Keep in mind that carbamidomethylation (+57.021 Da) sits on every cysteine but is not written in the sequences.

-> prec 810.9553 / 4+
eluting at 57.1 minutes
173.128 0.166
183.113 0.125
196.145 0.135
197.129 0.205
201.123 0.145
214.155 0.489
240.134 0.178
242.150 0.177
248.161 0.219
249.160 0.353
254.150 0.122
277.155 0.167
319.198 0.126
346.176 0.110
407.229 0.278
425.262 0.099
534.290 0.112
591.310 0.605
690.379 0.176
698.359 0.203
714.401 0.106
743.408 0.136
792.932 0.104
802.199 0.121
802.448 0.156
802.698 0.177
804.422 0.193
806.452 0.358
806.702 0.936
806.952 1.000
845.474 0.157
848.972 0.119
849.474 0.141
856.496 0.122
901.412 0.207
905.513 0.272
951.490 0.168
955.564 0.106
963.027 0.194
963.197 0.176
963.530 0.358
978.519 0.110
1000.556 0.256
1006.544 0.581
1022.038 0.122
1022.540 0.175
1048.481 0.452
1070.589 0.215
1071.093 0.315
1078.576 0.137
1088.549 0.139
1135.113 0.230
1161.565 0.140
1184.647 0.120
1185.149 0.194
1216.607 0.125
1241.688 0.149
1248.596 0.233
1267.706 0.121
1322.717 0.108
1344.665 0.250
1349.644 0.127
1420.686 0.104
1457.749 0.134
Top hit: QILNKYLVEKSDLLVRYTIFNVGSGAATK
Reliability: confident
Elemental formula: C148H242N38O43 | Theoretical neutral mass: 3239.7918 Da | Error: +0.1 ppm | Share of listed intensity explained: 62% | From protein: Translocon-associated protein subunit beta (SsRbeta, Q9VUZ0) | Precursor neutral mass: 3239.792 Da
Ion assignments:
* 214.155 = a2
* 242.150 = b2
* 248.161 = y2
* 249.160 = int(YL-CO)
* 277.155 = int(YL)
* 319.198 = y3
* 534.290 = y6
* 591.310 = y7
* 690.379 = y8
* 743.408 = b6-NH3
* 804.422 = y9
* 806.452 = precursor-H2O++++
* 806.702 = precursor-NH3++++
* 806.952 = precursor-NH3++++ M+1
* 848.972 = y16++
* 849.474 = y16++ M+1
* 856.496 = b7-NH3
* 905.513 = y17++
* 951.490 = y10
* 955.564 = b8-NH3
* 963.027 = y18++
* 963.530 = y18++ M+1
* 1000.556 = y27+++
* 1006.544 = y19++
* 1070.589 = y20++
* 1071.093 = y20++ M+1
* 1135.113 = y21++
* 1184.647 = y22++
* 1185.149 = y22++ M+1
* 1267.706 = b21-NH3++
* 1322.717 = y24++
Probable co-eluting peptide: ISATSIFFESMPYK (2+), giving b2 201.123, y3 407.229, y7 901.412, y8 1048.481, y9 1161.565, y10 1248.596, y11 1349.644, y12 1420.686

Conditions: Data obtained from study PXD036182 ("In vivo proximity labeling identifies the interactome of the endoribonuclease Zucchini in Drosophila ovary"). The sample derives from Drosophila melanogaster. Ovaries lysed in SDS, acetone precipitated, urea denatured, reduced, alkylated, trypsin digested; biotinylated peptides enriched on streptavidin beads and eluted with acetonitrile/TFA; label-free LC-MS/MS on Orbitrap Eclipse. Sample details: material: ovary; genotype: transgenic Zucchini-TurboID; treatment: bait: Zucchini-TurboID; extract: streptavidin-enriched biotinylated peptides. Digestion enzyme: trypsin. Instrument: Orbitrap Eclipse, HCD.